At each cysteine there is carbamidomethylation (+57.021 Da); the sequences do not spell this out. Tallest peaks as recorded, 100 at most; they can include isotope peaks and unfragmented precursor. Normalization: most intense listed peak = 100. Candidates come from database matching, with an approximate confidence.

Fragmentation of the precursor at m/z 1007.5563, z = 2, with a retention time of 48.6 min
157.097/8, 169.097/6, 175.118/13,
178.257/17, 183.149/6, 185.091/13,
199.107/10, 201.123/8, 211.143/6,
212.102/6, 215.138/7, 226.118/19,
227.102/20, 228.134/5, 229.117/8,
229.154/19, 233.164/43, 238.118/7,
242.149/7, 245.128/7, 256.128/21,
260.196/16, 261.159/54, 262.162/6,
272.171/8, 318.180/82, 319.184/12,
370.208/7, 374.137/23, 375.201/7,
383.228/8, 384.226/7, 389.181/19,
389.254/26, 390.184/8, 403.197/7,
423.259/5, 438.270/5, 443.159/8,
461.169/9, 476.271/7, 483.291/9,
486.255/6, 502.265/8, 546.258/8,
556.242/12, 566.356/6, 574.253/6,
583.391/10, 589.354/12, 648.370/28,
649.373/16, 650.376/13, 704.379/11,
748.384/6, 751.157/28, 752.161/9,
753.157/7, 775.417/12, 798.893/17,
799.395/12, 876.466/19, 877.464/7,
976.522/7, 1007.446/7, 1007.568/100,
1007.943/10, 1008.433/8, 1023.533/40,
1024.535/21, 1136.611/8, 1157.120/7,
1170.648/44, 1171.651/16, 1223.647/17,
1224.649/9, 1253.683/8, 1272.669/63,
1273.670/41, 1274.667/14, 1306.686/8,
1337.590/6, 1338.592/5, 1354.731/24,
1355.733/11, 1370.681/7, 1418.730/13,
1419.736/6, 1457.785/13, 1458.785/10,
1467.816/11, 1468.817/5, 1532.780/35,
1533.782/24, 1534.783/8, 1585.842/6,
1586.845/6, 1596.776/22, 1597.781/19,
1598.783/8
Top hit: AAVGALITM[Oxidation]PEFVDVIVPR
ID confidence: good
Chemical formula: C92H152N22O26S
Mass error: +0.6 ppm
Intensity explained: 13%
Bond coverage: 8 of 18
Order not fixed by the main ion series: A1-V3, G4-A5, T8-M9, P10-D14, V15-V17
Peak annotations:
| m/z | ion |
|---|---|
| 175.12 | y1 |
| 242.15 | b3 |
| 272.17 | y2 |
| 370.21 | b5 |
| 483.29 | b6 |
| 583.39 | y5 |
| 1170.65 | y10 |
| 1171.65 | y10 iso1 |
| 1253.68 | y11-CH4SO |
| 1354.73 | y12-CH4SO |
| 1355.73 | y12-CH4SO iso1 |
| 1418.73 | y12 |
| 1419.74 | y12 iso1 |
| 1467.82 | y13-CH4SO |
| 1468.82 | y13-CH4SO iso1 |

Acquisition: The proteins were cleaved with trypsin. Spectra were acquired by HCD fragmentation; the instrument was Orbitrap Fusion Lumos.